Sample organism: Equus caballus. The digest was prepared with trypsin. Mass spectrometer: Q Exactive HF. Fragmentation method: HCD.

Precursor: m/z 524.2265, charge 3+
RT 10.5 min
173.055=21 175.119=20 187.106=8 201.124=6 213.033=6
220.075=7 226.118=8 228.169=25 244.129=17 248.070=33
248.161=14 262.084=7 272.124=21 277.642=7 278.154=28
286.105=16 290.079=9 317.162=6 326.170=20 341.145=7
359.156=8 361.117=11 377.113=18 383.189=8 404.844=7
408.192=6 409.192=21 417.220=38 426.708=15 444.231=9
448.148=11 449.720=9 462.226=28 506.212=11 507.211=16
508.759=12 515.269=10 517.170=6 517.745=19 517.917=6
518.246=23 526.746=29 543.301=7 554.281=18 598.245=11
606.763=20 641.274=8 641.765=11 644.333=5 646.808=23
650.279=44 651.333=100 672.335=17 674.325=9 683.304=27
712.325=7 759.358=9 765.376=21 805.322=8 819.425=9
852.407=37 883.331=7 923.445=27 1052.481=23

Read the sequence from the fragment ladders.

Precursor m/z 524.2265 at 3+ works out to 1569.658 Da neutral mass.

y ladder, starting at 19.018 for water plus a proton, read from the C-terminus:
y1 175.119: +156.101 = R
y ion 417.220: +242.101 = a gap that fits N + Q (order open)
y ion 554.281: +137.061 = H
y ion 651.333: +97.052 = P
y ion 765.376: +114.043 = N
y ion 852.407: +87.031 = S
y ion 923.445: +71.038 = A
y ion 1052.481: +129.036 = E
MH+ - last y ion: 518.18 = a gap of unknown composition

b fragments, read from the N-terminus, starting with one proton (1.007):
b2 173.055: +172.048 = a gap that fits D + G (order open)
b3 272.124: +99.069 = V
b4 359.156: +87.032 = S

The complement of y 1052.481 lies 160.04 from b 359.156: C(+57.02)

What the steps support is [172.048 Da]VSC[Carbamidomethyl]EASNPH[242.101 Da]R; they leave the rest open.

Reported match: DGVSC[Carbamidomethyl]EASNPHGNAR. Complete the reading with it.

- DG: calculated 172.048, observed 172.048
- GNA: calculated 242.102, observed 242.101
Peptide mass: 1569.659 Da (calculated).

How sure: 99%
Fragment assignments: 173.055 [b2] | 175.119 [y1] | 187.106 [internal-VS] | 220.075 [internal-SC[Carbamidomethyl]-CO] | 244.129 [a3] | 248.070 [internal-SC[Carbamidomethyl]] | 262.084 [internal-C[Carbamidomethyl]E-CO] | 272.124 [b3] | 277.642 [y5^2] | 290.079 [internal-C[Carbamidomethyl]E] | 326.170 [y6^2] | 341.145 [b4-H2O] | 359.156 [b4] | 361.117 [internal-C[Carbamidomethyl]EA] | 377.113 [internal-SC[Carbamidomethyl]E] | 383.189 [y7^2] | 417.220 [y4] | 426.708 [y8^2] | 448.148 [internal-SC[Carbamidomethyl]EA] | 462.226 [y9^2] | 517.745 [y10-H2O^2] | 518.246 [y10-H2O^2 M+1] | 526.746 [y10^2] | 554.281 [y5] | 598.245 [y11-NH3^2] | 606.763 [y11^2] | 641.274 [y12-H2O^2] | 641.765 [y12-NH3^2] | 650.279 [y12^2] | 651.333 [y6] | 765.376 [y7] | 852.407 [y8] | 923.445 [y9] | 1052.481 [y10]